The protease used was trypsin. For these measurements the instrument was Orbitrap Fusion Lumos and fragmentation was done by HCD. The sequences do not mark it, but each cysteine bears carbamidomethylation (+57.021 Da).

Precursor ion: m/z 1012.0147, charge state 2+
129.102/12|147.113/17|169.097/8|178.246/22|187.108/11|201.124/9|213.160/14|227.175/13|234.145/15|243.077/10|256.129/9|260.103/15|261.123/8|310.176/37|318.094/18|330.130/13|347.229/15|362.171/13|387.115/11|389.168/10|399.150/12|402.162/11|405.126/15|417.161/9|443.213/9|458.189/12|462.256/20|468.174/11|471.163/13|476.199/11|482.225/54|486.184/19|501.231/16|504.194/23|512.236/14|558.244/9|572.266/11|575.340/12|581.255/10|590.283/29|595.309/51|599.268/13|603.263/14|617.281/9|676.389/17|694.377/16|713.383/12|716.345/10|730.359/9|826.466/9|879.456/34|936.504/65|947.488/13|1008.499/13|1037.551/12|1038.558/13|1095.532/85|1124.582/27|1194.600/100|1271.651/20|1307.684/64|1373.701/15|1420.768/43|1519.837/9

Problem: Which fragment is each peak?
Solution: 147.113 = y1 +K; 310.176 = y2 +Y; 482.225 = y4 +GD; 595.309 = y5 +I; 694.377 = y6 +V; 879.456 = y8 +GQ; 1008.499 = y9 +E; 1095.532 = y10 +S; 1194.600 = y11 +V; 1307.684 = y12 +I; 1420.768 = y13 +L; 1519.837 = y14 +V; 187.108 = b2 +VS; 389.168 = b4 +SN(deam); 504.194 = b5 +D; 603.263 = b6 +V; 716.345 = b7 +L; 129.102 = y1-H2O; 169.097 = b2-H2O; 256.129 = b3-H2O; 486.184 = b5-H2O; 476.199 = a5; 213.160 = int VL; 227.175 = int LI; 318.094 = int SN(deam)D; 330.130 = int N(deam)DV; 402.162 = int SEGQ; 405.126 = int SSN(deam)D; 417.161 = int SN(deam)DV; 443.213 = int N(deam)DVL

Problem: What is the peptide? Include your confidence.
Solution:
- VSSN(deam)DVLIVSEGQVIGDYK	high, 99%